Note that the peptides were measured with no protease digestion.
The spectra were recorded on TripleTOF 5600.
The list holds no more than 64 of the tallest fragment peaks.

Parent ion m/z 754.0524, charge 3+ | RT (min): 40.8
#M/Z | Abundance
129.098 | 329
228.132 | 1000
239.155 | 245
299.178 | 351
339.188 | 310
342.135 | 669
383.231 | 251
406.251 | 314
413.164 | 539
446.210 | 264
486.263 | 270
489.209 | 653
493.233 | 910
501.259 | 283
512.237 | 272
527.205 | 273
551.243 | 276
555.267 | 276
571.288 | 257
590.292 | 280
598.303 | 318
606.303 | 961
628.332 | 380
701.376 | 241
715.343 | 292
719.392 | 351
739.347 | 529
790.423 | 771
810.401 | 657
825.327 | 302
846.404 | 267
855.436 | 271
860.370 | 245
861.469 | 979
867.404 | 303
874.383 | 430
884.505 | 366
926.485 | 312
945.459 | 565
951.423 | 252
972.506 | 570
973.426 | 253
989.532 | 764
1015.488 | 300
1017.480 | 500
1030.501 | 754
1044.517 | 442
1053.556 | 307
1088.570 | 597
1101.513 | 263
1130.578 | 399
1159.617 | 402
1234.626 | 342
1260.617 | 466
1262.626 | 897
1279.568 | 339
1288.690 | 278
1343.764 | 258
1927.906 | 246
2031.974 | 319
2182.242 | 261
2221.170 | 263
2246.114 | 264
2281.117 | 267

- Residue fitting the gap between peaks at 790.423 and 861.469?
  A difference of 71.046 is observed; it matches alanine (A), residue mass 71.037.

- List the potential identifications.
  INPDEAVAYGAAVQAAILSGDKS - 99%

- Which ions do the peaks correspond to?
  493.233 (y5) | 606.303 (y6) | 719.392 (y7) | 790.423 (y8) | 861.469 (y9) | 989.532 (y10) | 1088.570 (y11) | 1159.617 (y12) | 228.132 (b2) | 739.347 (b7) | 810.401 (b8) | 973.426 (b9) | 1030.501 (b10) | 1101.513 (b11) | 701.376 (y7-H2O) | 972.506 (y10-NH3) | 486.263 (y10-H2O²⁺) | 571.288 (y12-H2O²⁺) | 551.243 (b5-H2O) | 945.459 (a9) | 1130.578 (precursor²⁺) | 413.164 (int. PDEA) | 512.237 (int. PDEAV)

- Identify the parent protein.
  Heat shock cognate 71 kDa protein (HSPA8, P11142), residues 363 to 385.